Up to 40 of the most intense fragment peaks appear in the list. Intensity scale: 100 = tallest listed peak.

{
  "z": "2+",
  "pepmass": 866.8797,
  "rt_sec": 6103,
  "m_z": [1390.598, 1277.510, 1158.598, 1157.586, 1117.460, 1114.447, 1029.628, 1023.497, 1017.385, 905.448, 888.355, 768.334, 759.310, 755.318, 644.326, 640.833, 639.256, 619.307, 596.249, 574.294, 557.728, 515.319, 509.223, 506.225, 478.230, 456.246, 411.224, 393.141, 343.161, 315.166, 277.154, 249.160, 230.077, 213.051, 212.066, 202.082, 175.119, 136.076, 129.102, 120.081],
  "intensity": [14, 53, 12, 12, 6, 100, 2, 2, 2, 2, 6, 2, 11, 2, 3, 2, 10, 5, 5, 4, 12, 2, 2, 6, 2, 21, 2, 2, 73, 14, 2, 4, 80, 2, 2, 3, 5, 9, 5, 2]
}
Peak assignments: 136.08 -> Imm-Y, 175.12 -> y1+, 202.08 -> a2+, 212.07 -> b2-H2O+, 213.05 -> b2-NH3+, 230.08 -> b2+, 249.16 -> int(IY-CO), 277.15 -> int(IY), 315.17 -> a3+, 343.16 -> b3+, 456.25 -> b4+, 557.73 -> y9++, 596.25 -> y5+, 619.31 -> b5+, 639.26 -> y10++, 759.31 -> y6+, 888.36 -> y7+, 1114.45 -> y9+, 1277.51 -> y10+, 1390.60 -> y11+
Likeliest peptide: DNIIYPEEYSSC(cam)SR - near certain
Modified residues: carbamidomethylation on C12
Elemental formula: C73H109N19O28S
Calculated mass: 1731.7410 Da
Backbone bonds with an ion: 8 of 13
Protein match: Multimerin-1 (MMRN1, Q13201)
Location: 1034-1047
Observed mass: 1731.745 Da

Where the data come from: Origin (species): Homo sapiens. Sample conditions: material: peripheral blood mononuclear cell nuclear extract; treatment: none (nuclear proteome); extract: nuclear extract, FASP digest; method: label-free, SAX fractionation; fraction: SAX pH 6. These are HCD spectra.